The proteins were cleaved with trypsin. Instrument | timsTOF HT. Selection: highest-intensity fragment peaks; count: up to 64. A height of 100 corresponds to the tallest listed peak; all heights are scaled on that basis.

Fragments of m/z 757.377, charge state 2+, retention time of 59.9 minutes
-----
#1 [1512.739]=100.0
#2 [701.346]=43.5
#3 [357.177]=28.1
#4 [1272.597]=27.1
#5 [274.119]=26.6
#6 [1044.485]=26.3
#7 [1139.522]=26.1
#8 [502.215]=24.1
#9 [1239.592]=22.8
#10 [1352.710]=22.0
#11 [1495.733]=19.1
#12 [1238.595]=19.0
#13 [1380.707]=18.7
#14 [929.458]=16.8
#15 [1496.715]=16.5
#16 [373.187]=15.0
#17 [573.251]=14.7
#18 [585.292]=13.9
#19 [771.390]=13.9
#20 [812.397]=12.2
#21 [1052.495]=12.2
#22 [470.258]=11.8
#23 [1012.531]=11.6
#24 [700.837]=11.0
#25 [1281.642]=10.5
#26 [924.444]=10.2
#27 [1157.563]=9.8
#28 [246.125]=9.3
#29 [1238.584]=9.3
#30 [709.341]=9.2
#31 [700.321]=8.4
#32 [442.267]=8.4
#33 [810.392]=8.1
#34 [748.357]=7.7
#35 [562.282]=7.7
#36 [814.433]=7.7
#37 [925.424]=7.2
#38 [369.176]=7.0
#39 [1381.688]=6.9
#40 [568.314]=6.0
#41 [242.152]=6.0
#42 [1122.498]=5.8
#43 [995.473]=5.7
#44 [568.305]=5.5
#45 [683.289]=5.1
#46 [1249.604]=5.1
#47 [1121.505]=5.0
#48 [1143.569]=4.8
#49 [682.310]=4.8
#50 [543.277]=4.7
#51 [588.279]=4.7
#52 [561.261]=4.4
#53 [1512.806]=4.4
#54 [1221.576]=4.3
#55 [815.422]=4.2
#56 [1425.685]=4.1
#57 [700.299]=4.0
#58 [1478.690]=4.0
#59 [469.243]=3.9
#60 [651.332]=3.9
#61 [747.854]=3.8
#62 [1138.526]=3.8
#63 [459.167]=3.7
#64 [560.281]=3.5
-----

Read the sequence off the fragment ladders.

Charge 2+ and m/z 757.377 put the neutral mass of the precursor at 1512.739 Da.

y ladder, starting at 19.018 for water plus a proton, read from the C-terminus:
y 502.215: +483.197 = a gap, not read here
y 573.251: +71.036 = A
y 701.346: +128.095 = K
y 814.433: +113.087 = L/I
y 929.458: +115.025 = D
y 1044.485: +115.027 = D
y 1157.563: +113.078 = L/I
y 1272.597: +115.034 = D
Step from the last y ion to MH+: 241.15 = a gap, perhaps L/I + Q

In the b series, reading runs from the N-terminus and begins at a proton (1.007):
b2 242.152: +241.145 = a gap, perhaps L/I + Q
b3 357.177: +115.025 = D
b4 470.258: +113.081 = L/I
b5 585.292: +115.034 = D
b6 700.321: +115.029 = D
b 1012.531: +312.210 = tentatively R + R
b 1281.642: +269.111 = a gap, not read here
b 1380.707: +99.065 = V
Whole peptide (MH+, less water) minus the last b ion: 115.03 = D

What the steps support is [241.145 Da]DLDDLKA[269.111 Da]VD; they leave the rest open. L stands for leucine or isoleucine, which have the same mass.

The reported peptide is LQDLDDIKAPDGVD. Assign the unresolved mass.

- LQ: calculated 241.143, observed 241.145
- PDG: calculated 269.101, observed 269.111
Calculated mass 1512.731 Da; observed 1512.739 Da.

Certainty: very strong, 99%
Ions assigned:
242.152: b2
357.177: b3
369.176: internal PDGV
442.267: a4
470.258: b4
502.215: y5
573.251: y6
585.292: b5
682.310: b6-H2O
683.289: b6-NH3
700.321: b6
700.837: y13(2+)
701.346: y7
748.357: precursor-H2O(2+)
814.433: y8
929.458: y9
1012.531: b9
1044.485: y10
1157.563: y11
1272.597: y12
1281.642: b12
1352.710: a13
1380.707: b13